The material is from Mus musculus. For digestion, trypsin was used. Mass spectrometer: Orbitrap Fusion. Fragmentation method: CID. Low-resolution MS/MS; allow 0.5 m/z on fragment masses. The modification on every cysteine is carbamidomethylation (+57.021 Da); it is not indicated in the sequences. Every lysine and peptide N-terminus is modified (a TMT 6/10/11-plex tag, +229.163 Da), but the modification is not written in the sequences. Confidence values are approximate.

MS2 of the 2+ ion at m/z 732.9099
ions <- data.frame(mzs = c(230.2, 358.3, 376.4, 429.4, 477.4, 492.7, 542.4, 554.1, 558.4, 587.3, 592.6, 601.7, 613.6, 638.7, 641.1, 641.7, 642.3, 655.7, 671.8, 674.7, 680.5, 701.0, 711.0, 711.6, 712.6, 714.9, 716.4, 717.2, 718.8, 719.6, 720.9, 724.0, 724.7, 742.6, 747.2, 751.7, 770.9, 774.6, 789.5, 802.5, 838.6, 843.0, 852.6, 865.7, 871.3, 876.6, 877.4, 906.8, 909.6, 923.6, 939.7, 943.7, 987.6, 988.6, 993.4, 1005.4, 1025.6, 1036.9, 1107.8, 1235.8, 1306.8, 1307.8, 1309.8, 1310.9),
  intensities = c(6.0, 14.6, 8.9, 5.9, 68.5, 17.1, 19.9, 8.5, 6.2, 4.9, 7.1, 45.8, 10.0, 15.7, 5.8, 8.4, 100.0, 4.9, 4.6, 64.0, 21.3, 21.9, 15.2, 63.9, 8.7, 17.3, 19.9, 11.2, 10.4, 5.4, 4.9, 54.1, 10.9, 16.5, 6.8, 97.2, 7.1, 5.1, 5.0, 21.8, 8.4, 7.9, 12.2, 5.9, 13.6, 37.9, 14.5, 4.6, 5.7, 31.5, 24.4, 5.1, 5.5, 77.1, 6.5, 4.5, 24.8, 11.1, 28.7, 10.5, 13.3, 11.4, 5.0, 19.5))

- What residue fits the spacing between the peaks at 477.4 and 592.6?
  For a gap of 115.2, the match is aspartate (D), with residue mass 115.0.

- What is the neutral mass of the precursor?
  (m/z − 1.00728) × 2 = 1463.805 Da.

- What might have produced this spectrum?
  QALAEMDTK
Reliability: 99%

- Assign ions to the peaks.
  988.6: b7, 477.4: y2, 724.0: precursor-H2O^2, 923.6: y6, 1107.8: y8, 542.4: b3, 742.6: b5, 358.3: b1, 852.6: y5, 613.6: b4, 376.4: y1, 592.6: y3, 429.4: b2

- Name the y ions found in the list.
  y1, y2, y3, y5, y6 and y8.